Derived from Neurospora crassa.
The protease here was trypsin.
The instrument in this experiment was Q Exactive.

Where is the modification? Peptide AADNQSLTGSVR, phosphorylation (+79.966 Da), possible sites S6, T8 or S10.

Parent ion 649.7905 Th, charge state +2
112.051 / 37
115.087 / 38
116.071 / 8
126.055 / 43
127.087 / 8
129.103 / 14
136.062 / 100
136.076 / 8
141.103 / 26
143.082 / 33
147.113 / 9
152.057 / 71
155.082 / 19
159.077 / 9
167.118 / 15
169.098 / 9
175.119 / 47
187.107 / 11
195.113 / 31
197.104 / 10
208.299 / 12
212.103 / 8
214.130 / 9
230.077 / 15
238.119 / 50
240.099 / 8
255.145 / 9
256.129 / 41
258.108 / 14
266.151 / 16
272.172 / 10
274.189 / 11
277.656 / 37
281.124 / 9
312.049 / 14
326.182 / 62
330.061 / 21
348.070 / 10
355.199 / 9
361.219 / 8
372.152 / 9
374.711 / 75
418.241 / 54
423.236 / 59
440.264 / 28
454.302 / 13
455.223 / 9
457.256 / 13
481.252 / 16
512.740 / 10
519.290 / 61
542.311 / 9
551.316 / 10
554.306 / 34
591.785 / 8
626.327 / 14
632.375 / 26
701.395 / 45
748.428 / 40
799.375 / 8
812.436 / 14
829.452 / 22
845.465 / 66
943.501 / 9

The peptide is AADNQS(ph)LTGSVR, with the modification on S6. There is a fit between y5 at 519.290 and y6 at 632.375 and S6, and none between y5 at 519.290 and y6 at 632.375 and T8. A fit to y4 at 418.241, y5 at 519.290 and y6 at 632.375 is obtained with S6 and not with S10.

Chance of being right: 99%
What each peak is: a2 115.087, b2 143.082, y1 175.119, b3-H2O 240.099, b3 258.108, y2 274.189, y3 361.219, b4 372.152, y4 418.241, y5 519.290, y6 632.375, y7-H3PO4 701.395, y7 799.375, y8-H3PO4 829.452, y9-H3PO4 943.501